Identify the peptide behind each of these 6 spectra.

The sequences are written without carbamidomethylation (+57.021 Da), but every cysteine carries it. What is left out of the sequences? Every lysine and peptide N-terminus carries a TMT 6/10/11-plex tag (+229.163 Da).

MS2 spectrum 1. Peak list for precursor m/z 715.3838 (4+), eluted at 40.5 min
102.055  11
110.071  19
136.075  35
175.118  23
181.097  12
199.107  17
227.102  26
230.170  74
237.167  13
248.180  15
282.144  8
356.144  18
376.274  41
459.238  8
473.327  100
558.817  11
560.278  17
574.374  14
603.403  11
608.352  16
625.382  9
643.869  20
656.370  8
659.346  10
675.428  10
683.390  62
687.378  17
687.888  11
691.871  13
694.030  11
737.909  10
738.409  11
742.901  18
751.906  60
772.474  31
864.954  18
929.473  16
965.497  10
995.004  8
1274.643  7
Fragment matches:
m/z 473.327: y2
m/z 230.170: tag ion
m/z 751.906: b10(2+)
m/z 376.274: y1
m/z 772.474: y5
m/z 227.102: int. EP
m/z 643.869: b8(2+)
m/z 356.144: int. EPE
m/z 864.954: b12(2+)
m/z 742.901: b10-H2O(2+)
m/z 687.378: b9(2+)
m/z 199.107: int. PT
m/z 929.473: b13(2+)
m/z 608.352: b7(2+)
m/z 574.374: y3
m/z 237.167: y2(2+)
m/z 181.097: int. PT-H2O
m/z 558.817: b6(2+)
m/z 102.055: Imm-E
m/z 675.428: y4
Rank 1: SSPKEEVASEPEEAASPTTPK - firm
Formula: C115[13C]12H207N26[15N]3O44; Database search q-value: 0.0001; Species: Mus musculus

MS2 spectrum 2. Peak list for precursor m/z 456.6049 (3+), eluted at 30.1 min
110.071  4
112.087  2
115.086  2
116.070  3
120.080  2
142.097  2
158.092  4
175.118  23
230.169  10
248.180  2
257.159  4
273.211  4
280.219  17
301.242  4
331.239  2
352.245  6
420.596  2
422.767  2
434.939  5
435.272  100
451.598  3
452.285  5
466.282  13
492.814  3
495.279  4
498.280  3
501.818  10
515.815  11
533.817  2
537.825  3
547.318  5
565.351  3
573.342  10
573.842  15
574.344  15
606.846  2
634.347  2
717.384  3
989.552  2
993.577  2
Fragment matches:
m/z 435.272: precursor-CH4SO(3+)
m/z 175.118: y1
m/z 230.169: tag ion
m/z 547.318: y5
m/z 158.092: y1-NH3
m/z 257.159: y2-NH3
m/z 498.280: b5(2+)
m/z 634.347: y6
m/z 112.087: Imm-R-NH3
Rank 1: KM[Oxidation]SSSVVR - good
Formula: C52[13C]8H108N14[15N]2O17S; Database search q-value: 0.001; Species: Mus musculus

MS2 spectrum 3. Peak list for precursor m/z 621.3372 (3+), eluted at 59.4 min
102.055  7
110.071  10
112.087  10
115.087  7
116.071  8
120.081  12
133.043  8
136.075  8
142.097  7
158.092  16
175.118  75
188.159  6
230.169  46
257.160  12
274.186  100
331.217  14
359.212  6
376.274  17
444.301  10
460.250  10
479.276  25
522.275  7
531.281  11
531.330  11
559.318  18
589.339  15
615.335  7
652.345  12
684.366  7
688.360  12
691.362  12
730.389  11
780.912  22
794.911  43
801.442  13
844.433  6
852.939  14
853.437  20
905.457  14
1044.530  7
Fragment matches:
m/z 274.186: y2
m/z 175.118: y1
m/z 230.169: tag ion
m/z 794.911: b12(2+)
m/z 479.276: y8(2+)
m/z 559.318: y5
m/z 158.092: y1-NH3
m/z 905.457: b6
m/z 331.217: b1
m/z 801.442: y7
m/z 652.345: b9(2+)
m/z 691.362: b4
m/z 257.160: y2-NH3
m/z 688.360: y6
m/z 730.389: b11(2+)
m/z 531.281: b7(2+)
m/z 531.330: b3
m/z 112.087: Imm-R-NH3
m/z 460.250: y4
m/z 444.301: b2
m/z 133.043: Imm-C(cam)
m/z 1044.530: b7-NH3
m/z 102.055: Imm-E
m/z 615.335: precursor-H2O(3+)
m/z 522.275: b7-H2O(2+)
Rank 1: TLSCVDRLEVGEVR - firm
Formula: C75[13C]4H137N22[15N]O26S; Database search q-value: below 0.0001; Species: Mus musculus

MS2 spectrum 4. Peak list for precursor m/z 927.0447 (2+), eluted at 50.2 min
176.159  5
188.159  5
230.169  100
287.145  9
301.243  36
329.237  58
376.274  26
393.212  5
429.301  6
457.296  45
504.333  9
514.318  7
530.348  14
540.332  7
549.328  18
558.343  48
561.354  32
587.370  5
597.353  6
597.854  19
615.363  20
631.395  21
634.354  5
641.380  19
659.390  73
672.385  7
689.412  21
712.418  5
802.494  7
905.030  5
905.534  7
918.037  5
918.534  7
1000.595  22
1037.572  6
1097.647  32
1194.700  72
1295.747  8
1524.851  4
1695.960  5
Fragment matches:
m/z 230.169: tag ion
m/z 659.390: b4
m/z 1194.700: y9
m/z 329.237: b1
m/z 558.343: b3
m/z 457.296: b2
m/z 301.243: a1
m/z 1097.647: y8
m/z 561.354: y3
m/z 376.274: y1
m/z 1000.595: y7
m/z 689.412: y4
m/z 631.395: a4
m/z 597.854: y9(2+)
m/z 641.380: b4-H2O
m/z 549.328: y8(2+)
m/z 530.348: a3
m/z 504.333: y2
m/z 1295.747: y10
m/z 540.332: b3-H2O
m/z 918.534: precursor-NH3(2+)
m/z 802.494: y5
m/z 672.385: y4-NH3
m/z 429.301: a2
m/z 634.354: int. PPPTIQ
m/z 393.212: int. TPPP
m/z 918.037: precursor-H2O(2+)
m/z 1524.851: y12
Rank 1: VQTTPPPTIQGQK - firm
Formula: C77[13C]8H143N19[15N]2O24; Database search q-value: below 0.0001; Species: Mus musculus

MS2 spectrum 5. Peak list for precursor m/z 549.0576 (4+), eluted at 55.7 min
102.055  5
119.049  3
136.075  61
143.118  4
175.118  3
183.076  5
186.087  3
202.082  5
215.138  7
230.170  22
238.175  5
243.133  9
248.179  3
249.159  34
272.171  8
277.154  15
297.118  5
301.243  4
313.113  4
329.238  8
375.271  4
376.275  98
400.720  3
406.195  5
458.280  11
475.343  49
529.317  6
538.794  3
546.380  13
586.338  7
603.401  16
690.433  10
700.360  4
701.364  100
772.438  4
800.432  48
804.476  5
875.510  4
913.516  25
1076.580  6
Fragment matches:
m/z 701.364: b5
m/z 376.275: y1
m/z 136.075: Imm-Y
m/z 475.343: y2
m/z 800.432: b6
m/z 249.159: int. IY-CO
m/z 913.516: b7
m/z 230.170: tag ion
m/z 603.401: y4
m/z 277.154: int. IY
m/z 546.380: y3
m/z 458.280: b2
m/z 690.433: y5
m/z 243.133: int. IE
m/z 329.238: b1
m/z 215.138: int. IE-CO
m/z 586.338: b4
m/z 1076.580: b8
m/z 529.317: b3
m/z 238.175: y2(2+)
m/z 202.082: int. NS
m/z 804.476: y6
m/z 102.055: Imm-E
m/z 406.195: int. YIE
m/z 875.510: y7
m/z 772.438: a6
m/z 301.243: a1
m/z 186.087: int. AN
Rank 1: VEAGDVIYIEANSGAVK - firm
Formula: C92[13C]8H163N21[15N]2O31; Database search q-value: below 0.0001; Species: Mus musculus

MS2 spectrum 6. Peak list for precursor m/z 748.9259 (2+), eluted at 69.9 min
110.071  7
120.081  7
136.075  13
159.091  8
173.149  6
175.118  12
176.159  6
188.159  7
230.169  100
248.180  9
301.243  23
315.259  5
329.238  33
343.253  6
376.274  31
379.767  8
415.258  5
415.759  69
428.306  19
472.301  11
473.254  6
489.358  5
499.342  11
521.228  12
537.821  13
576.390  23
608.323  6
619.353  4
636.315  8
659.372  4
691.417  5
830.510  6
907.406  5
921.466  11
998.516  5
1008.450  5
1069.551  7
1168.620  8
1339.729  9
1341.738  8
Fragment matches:
m/z 230.169: tag ion
m/z 329.238: b1
m/z 376.274: y1
m/z 301.243: a1
m/z 576.390: y3
m/z 428.306: b2
m/z 499.342: b3
m/z 921.466: b6
m/z 1168.620: y8
m/z 120.081: Imm-F
m/z 1069.551: y7
m/z 998.516: y6
m/z 489.358: y2
m/z 691.417: y4
m/z 659.372: b4
Rank 1: VVACFDSLK - firm
Formula: C62[13C]8H115N13[15N]2O18S; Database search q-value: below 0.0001; Species: Mus musculus

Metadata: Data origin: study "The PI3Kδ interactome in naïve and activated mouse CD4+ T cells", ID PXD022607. Organism: Mus musculus. Sample details: material: CD4+ T cell blasts; extract: streptavidin affinity purification; mixed: p110δ-AviTag vs control pull-down, unstimulated vs TCR-stimulated. The sample was digested using trypsin. The instrument in this experiment was Q Exactive Plus; ions were fragmented by HCD.